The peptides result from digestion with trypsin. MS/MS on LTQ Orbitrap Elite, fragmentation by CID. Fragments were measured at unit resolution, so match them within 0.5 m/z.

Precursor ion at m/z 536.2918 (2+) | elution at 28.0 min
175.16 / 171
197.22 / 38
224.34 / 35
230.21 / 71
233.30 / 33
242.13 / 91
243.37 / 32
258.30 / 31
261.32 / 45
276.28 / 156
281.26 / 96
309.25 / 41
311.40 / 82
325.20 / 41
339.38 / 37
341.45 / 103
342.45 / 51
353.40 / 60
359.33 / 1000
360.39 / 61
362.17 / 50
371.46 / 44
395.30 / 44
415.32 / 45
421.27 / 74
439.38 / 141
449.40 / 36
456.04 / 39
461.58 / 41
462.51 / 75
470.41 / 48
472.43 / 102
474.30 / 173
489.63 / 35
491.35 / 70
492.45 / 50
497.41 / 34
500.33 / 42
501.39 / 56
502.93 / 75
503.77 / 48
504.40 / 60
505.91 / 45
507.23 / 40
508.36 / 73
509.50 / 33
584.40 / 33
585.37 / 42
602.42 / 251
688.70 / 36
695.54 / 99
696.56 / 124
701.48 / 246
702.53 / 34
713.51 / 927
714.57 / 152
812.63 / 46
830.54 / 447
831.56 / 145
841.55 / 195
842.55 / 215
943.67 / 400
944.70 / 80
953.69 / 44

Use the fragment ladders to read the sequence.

A precursor at m/z 536.2918 with charge 2+ means a neutral mass of 1070.569 Da.

With water plus a proton (19.018) as the starting point, the y ladder from the C-terminus reads:
y1 175.16: +156.14 = R
y3 359.33: +184.17 = a gap, perhaps A + L/I, or P + S
y4 474.30: +114.97 = D
y5 602.42: +128.12 = K/Q
y6 701.48: +99.06 = V
y7 830.54: +129.06 = E
y8 943.67: +113.13 = L/I
From the last y ion to the intact peptide (MH+): 127.91 = K/Q

Stepping through the b ions from the N-terminus, beginning from a proton (1.007):
b 371.46: +370.45 = unidentified residues
b 470.41: +98.95 = V
b 713.51: +243.10 = a gap, perhaps D + K/Q, or E + N, or G + W, or R + S
From the last b ion to the whole peptide (MH+ - H2O): 340.06 = unidentified residues

Result: (K/Q)LEV(K/Q)D(184.17 Da)R, incomplete where a mass is shown. Leu and Ile weigh the same, so both are written L.

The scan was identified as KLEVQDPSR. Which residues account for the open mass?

The gap of 184.17 is PS, calculated 184.085.
Whole peptide: calculated 1070.572 Da, measured 1070.569.

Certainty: almost certain, 99%
Identified fragments: 175.16 = y1, 224.34 = b2-H2O, 353.40 = b3-H2O, 359.33 = y3, 360.39 = y3 isotope, 371.46 = b3, 470.41 = b4, 472.43 = y8++, 474.30 = y4, 584.40 = y5-H2O, 585.37 = y5-NH3, 602.42 = y5, 695.54 = b6-H2O, 696.56 = b6-NH3, 701.48 = y6, 702.53 = y6 isotope, 713.51 = b6, 714.57 = b6 isotope, 830.54 = y7, 831.56 = y7 isotope, 943.67 = y8, 944.70 = y8 isotope